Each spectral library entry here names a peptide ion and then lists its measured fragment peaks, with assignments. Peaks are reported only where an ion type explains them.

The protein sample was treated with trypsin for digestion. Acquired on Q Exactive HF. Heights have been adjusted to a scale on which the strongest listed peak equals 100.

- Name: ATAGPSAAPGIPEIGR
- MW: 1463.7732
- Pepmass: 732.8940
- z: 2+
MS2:
145.0970	4.3 (a2)
155.0815	17.7 (b2-H2O)
157.0973	4.3 (PS-CO internal)
167.0817	7.6 (PS-H2O internal)
169.0971	5.1 (AP internal)
173.0921	6.4 (b2)
175.1189	6.4 (y1)
185.0919	6.7 (PS internal)
224.1030	10.6 (GPS-H2O internal)
226.1184	10.0 (b3-H2O)
227.1019	6.6 (PE internal)
230.1138	4.2 (TAG internal)
232.1397	4.7 (y2)
238.1184	10.6 (PSA-H2O internal)
242.1133	9.6 (GPS internal)
256.1290	13.4 (PSA internal)
268.1656	5.0 (PGI internal)
313.1509	7.9 (AGPS internal)
327.1660	10.3 (TAGP internal)
345.2247	13.0 (y3)
538.2626	5.9 (b7-H2O)
554.2950	6.1 (y5-NH3)
571.3197	37.4 (y5)
741.4257	7.0 (y7)
838.4770	100.0 (y8)
909.5148	31.2 (y9)
980.5560	10.5 (y10)
1067.5741	6.4 (y11)
1164.6312	10.3 (y12)
1221.6473	4.0 (y13)
Probability: 99%